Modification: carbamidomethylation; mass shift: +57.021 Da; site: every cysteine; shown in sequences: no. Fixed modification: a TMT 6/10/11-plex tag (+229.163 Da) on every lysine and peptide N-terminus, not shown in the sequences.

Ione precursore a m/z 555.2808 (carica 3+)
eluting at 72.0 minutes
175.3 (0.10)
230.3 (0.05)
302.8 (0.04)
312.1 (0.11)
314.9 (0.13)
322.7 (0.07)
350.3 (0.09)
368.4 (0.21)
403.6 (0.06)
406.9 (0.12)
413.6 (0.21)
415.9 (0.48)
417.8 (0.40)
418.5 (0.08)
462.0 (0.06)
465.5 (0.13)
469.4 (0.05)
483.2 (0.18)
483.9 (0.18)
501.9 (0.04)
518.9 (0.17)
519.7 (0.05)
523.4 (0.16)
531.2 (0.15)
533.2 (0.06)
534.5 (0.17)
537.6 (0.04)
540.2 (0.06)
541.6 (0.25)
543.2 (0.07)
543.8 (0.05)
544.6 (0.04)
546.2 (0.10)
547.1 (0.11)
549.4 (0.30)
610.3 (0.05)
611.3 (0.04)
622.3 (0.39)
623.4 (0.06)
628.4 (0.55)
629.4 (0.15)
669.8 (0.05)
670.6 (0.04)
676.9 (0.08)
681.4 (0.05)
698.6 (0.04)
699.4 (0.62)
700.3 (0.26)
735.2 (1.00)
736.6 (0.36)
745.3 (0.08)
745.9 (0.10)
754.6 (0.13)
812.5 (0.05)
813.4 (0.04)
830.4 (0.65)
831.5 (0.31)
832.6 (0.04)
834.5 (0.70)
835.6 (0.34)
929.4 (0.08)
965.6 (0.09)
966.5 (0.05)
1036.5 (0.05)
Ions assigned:
* 175.3 = y1
* 312.1 = y2
* 314.9 = y5^2+
* 350.3 = y6^2+
* 368.4 = b4^2+
* 406.9 = y7-18^2+
* 415.9 = y7^2+
* 465.5 = y8^2+
* 483.2 = b6^2+
* 518.9 = b7^2+
* 523.4 = y4-18
* 549.4 = precursor-18^3+
* 610.3 = y5-18
* 622.3 = b3
* 623.4 = b3 M+1
* 628.4 = y5
* 629.4 = y5 M+1
* 676.9 = b10^2+
* 681.4 = y6-18
* 699.4 = y6
* 700.3 = y6 M+1
* 736.6 = b11-18^2+
* 830.4 = y7
* 831.5 = y7 M+1
* 834.5 = b5
* 835.6 = b5 M+1
* 929.4 = y8
* 965.6 = b6
* 966.5 = b6 M+1
* 1036.5 = b7
Likeliest peptide: MTCLVMASQTHR (99%)
Modifications: only the fixed ones
Formula: C65[13C]4H119N20[15N]O20S3
Calculated monoisotopic mass: 1662.8207 Da
Precursor mass error: -0.1 ppm
Backbone bonds with an ion: 7 of 11
Measured neutral mass: 1662.821 Da
Residues whose order the peaks leave open: M1-C3, S8-T10

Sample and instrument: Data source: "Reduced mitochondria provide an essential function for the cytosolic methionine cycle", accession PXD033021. Sample: Paratrimastix pyriformis. The proteins underwent trypsin digestion. MS/MS on Orbitrap Fusion, fragmentation by CID. Low-resolution MS/MS; allow 0.5 m/z on fragment masses.